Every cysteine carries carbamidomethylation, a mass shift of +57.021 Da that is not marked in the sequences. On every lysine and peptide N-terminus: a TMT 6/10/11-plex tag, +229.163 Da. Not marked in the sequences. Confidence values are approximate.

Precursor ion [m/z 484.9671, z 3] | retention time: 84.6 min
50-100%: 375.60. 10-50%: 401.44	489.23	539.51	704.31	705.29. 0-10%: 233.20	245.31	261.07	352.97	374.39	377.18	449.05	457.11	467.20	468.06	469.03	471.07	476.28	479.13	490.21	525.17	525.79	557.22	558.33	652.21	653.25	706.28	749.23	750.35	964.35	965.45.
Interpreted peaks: {"489.23": "y2", "652.21": "y3", "749.23": "y4", "375.60": "y4(2+)", "449.05": "y5(2+)", "557.22": "b3", "704.31": "b4", "401.44": "b5(2+)", "964.35": "b6", "539.51": "b7(2+)", "490.21": "y2+i", "558.33": "b3+i", "653.25": "y3+i", "705.29": "b4+i", "965.45": "b6+i"}
Matches:
1. DVLFPYIK | 98%
Molecular formula: C66[13C]8H115N11[15N]2O16
Mass error: +0.1 ppm
Matched intensity: 84%
Bond coverage: 5 of 7
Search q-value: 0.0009
Source protein: Enolase-phosphatase E1 (Enoph1, Q8BGB7)
Species: Mus musculus
Precursor neutral mass: 1451.879 Da
Order not shown by the fragments: D1-L3

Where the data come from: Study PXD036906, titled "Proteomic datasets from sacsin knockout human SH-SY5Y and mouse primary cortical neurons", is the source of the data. The sample was obtained from Mus musculus. Protease used: trypsin. Frag. method: CID. MS2 resolution: low (0.5 m/z tolerance).